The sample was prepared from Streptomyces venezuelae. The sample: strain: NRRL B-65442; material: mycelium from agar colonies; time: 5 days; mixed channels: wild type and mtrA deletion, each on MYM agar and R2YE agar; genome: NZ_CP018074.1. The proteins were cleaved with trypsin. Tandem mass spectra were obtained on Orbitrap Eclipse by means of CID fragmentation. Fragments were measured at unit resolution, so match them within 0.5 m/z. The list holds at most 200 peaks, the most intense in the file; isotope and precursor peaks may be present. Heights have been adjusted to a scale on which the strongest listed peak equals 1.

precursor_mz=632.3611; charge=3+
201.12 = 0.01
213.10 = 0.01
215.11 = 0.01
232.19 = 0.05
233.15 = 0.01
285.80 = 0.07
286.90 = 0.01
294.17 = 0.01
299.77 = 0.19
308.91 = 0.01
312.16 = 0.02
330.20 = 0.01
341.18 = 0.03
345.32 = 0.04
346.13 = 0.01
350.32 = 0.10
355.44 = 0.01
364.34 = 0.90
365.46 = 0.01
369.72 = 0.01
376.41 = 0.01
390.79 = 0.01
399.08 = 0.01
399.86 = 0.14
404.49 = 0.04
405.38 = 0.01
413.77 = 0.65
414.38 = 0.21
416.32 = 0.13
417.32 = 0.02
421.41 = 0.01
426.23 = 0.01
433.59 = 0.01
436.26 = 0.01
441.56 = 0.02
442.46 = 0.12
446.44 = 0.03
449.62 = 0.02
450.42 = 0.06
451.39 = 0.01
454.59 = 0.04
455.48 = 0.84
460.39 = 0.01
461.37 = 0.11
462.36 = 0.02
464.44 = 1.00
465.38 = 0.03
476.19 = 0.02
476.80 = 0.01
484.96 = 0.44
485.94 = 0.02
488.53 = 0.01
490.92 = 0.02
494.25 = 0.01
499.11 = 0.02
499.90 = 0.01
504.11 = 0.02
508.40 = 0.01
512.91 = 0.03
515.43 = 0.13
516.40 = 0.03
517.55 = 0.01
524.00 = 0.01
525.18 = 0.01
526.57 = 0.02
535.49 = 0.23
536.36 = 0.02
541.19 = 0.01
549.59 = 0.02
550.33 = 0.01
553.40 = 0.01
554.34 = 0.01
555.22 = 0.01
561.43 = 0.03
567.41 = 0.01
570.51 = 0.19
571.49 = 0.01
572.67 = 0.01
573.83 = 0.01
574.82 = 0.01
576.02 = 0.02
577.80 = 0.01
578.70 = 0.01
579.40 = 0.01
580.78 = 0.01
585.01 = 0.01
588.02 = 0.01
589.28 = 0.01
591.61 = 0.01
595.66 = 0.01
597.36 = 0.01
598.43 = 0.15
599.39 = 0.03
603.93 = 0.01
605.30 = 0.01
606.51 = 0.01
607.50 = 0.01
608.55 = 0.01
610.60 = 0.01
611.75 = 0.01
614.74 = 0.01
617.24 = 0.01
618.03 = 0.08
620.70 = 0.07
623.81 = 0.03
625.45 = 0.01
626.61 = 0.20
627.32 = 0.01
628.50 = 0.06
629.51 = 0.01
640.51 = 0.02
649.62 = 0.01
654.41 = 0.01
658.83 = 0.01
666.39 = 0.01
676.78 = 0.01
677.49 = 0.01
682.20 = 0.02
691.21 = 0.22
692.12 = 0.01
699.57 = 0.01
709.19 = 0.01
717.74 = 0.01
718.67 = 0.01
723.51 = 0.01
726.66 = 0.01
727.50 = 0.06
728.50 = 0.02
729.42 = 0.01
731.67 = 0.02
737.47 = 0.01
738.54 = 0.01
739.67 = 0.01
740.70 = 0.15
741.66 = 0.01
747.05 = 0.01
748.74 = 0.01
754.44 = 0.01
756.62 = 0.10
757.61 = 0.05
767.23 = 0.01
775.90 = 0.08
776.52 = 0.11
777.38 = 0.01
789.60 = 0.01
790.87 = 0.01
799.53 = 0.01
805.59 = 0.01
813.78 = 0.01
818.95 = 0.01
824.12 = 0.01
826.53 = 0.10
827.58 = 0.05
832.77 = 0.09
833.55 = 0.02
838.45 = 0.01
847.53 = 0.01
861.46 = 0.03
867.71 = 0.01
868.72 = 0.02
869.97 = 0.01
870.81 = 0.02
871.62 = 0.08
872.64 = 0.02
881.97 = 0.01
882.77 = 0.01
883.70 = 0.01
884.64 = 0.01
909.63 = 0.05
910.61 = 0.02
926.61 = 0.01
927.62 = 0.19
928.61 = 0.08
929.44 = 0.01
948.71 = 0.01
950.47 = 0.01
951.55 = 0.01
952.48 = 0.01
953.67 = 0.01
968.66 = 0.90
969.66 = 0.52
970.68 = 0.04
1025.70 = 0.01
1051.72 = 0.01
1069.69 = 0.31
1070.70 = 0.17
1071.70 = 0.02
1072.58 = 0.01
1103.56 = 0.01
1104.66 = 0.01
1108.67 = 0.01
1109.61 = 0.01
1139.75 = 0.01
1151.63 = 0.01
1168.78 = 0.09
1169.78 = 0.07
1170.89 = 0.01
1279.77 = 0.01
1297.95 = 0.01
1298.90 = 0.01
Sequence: (tmtpro)-VGHEVTPDQLVAIGR
Confidence in the match: near certain
Lower-ranked matches: none found
Molecular formula: C77[13C]7H140N22[15N]2O25; Calculated monoisotopic mass: 1894.0597 Da; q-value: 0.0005; Protein: Formyltetrahydrofolate deformylase (purU, A0A5P2D258); Protein positions: 254-268; Neutral mass: 1894.061 Da; Order not shown by the fragments: G14-R15
Peak assignments:
m/z 232.19: y2
m/z 345.32: y3
m/z 416.32: y4
m/z 515.43: y5
m/z 628.50: y6
m/z 756.62: y7
m/z 871.62: y8
m/z 968.66: y9
m/z 484.96: y9(2+)
m/z 1069.69: y10
m/z 535.49: y10(2+)
m/z 1168.78: y11
m/z 404.49: b1
m/z 461.37: b2
m/z 598.43: b3
m/z 299.77: b3(2+)
m/z 727.50: b4
m/z 364.34: b4(2+)
m/z 826.53: b5
m/z 413.77: b5(2+)
m/z 927.62: b6
m/z 464.44: b6(2+)
m/z 512.91: b7(2+)
m/z 691.21: b10(2+)
m/z 740.70: b11(2+)
m/z 832.77: b13(2+)
m/z 640.51: y12-H2O(2+)
m/z 909.63: b6-H2O
m/z 561.43: b8-H2O(2+)
m/z 570.51: b8(2+) or a3
m/z 626.61: precursor-H2O(3+)
m/z 405.38: b1 M+1
m/z 417.32: y4 M+1
m/z 462.36: b2 M+1
m/z 516.40: y5 M+1
m/z 599.39: b3 M+1
m/z 629.51: y6 M+1
m/z 728.50: b4 M+1
m/z 757.61: y7 M+1
m/z 827.58: b5 M+1
m/z 872.64: y8 M+1
m/z 910.61: b6-H2O M+1
m/z 928.61: b6 M+1
m/z 969.66: y9 M+1
m/z 1070.70: y10 M+1
m/z 1169.78: y11 M+1